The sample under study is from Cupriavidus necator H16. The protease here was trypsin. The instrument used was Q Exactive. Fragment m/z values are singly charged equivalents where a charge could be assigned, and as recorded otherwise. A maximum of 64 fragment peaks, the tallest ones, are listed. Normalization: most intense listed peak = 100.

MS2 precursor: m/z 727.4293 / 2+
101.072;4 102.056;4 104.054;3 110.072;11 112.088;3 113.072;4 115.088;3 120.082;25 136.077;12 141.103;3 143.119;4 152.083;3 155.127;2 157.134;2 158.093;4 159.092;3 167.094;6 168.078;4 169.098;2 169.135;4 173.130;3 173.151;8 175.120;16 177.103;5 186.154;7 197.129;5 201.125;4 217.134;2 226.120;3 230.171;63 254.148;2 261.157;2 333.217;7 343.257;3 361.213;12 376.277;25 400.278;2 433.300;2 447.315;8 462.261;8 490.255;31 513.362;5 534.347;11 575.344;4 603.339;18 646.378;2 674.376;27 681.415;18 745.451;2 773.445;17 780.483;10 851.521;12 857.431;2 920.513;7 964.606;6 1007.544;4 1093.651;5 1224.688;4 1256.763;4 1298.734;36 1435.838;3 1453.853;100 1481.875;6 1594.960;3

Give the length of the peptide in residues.
9 residues.

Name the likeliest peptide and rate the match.
#1 [TMT6plex]-MEIAVFSAK[TMT6plex], probability 0.99

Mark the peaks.
mz,ion
1453.853,precursor
230.171,tag ion
490.255,b2
674.376,b4
376.277,y1
120.082,imm. F
681.415,y4
603.339,b3
773.445,b5
361.213,b1
851.521,y6
534.347,y3
780.483,y5
447.315,y2
462.261,a2
920.513,b6
333.217,a1
964.606,y7
1093.651,y8
1007.544,b7
102.056,imm. E
575.344,a3
104.054,imm. M
646.378,a4
745.451,a5

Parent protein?
2-hydroxyacid dehydrogenase (ldhA2, Q0KB10), residues 1 to 9.

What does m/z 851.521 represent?
The ion y6 accounts for m/z 851.521: the last 6 residues (AVFSAK), charge 1+.

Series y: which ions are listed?
y1, y2, y3, y4, y5, y6, y7 and y8.

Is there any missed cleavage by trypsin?
No missed sites.